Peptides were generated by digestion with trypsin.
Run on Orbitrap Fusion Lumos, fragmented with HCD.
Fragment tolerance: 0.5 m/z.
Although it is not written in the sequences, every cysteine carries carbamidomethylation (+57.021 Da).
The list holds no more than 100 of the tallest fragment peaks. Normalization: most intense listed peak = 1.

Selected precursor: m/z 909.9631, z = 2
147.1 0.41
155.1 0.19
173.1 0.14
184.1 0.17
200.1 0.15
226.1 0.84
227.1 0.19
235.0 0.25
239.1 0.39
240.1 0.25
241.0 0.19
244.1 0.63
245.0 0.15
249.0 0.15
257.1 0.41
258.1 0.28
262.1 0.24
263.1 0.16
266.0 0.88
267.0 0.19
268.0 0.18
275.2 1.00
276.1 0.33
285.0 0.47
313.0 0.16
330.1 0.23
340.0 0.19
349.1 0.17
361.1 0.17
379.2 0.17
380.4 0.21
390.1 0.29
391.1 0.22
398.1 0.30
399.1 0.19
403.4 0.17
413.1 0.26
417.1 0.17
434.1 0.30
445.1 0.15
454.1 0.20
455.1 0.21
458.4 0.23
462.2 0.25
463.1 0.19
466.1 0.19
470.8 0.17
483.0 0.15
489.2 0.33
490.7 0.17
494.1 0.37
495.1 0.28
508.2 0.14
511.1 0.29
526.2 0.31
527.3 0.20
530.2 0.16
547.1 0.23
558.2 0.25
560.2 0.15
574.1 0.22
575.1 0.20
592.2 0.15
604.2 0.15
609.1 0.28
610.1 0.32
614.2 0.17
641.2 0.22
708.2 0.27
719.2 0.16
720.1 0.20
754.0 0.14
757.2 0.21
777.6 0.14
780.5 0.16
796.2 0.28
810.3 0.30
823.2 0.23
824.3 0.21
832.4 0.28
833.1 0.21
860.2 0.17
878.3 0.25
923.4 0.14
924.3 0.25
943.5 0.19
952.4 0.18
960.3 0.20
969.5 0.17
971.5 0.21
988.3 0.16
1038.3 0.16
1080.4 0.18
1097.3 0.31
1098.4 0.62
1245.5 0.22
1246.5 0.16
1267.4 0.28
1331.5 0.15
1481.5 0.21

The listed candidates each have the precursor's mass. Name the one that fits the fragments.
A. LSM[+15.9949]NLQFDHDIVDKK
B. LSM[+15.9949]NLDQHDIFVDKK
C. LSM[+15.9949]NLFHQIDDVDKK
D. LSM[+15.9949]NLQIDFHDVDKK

Answer: C

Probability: 99%
Explained peaks: {"y1": 147.1, "a2": 173.1, "y2-H2O": 257.1, "y2": 275.2, "b3-H2O": 330.1, "y3": 390.1, "a4": 434.1, "b4-NH3": 445.1, "b4": 462.2, "y4": 489.2, "a5": 547.1, "b5-NH3": 558.2, "y5": 604.2, "y6": 719.2, "y7": 832.4, "y8": 960.3, "y9-NH3": 1080.4, "y9": 1097.3}